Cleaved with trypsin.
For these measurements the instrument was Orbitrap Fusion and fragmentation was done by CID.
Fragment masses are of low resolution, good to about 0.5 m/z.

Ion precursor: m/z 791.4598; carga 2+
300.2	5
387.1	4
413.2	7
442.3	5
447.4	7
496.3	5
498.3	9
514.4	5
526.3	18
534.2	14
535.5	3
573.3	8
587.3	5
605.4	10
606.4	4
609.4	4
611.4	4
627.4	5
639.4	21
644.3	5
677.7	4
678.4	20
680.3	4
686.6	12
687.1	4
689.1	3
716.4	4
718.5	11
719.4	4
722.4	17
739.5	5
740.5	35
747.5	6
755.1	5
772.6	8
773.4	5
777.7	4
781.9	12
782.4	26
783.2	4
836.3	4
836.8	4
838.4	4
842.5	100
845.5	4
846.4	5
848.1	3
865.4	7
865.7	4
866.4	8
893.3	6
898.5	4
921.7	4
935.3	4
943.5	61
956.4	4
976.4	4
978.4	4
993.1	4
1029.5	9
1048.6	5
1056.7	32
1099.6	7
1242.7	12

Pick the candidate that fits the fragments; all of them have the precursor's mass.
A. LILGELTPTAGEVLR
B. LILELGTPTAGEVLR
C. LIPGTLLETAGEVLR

The answer is LILGELTPTAGEVLR, option A. Matched b and y ions stand at 11 for A, 9 for B and 4 for C.

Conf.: 99%
Fragment matches: y8 842.5; y9 943.5; b7 740.5; y10 1056.7; prec-H2O²⁺ 782.4; b6 639.4; y13²⁺ 678.4; b5 526.3; b7-H2O 722.4; y12 1242.7; a5 or y4-H2O 498.3; y5 573.3; y6-NH3 627.4; y6 644.3; b11-H2O 1048.6; y3 387.1; a6 611.4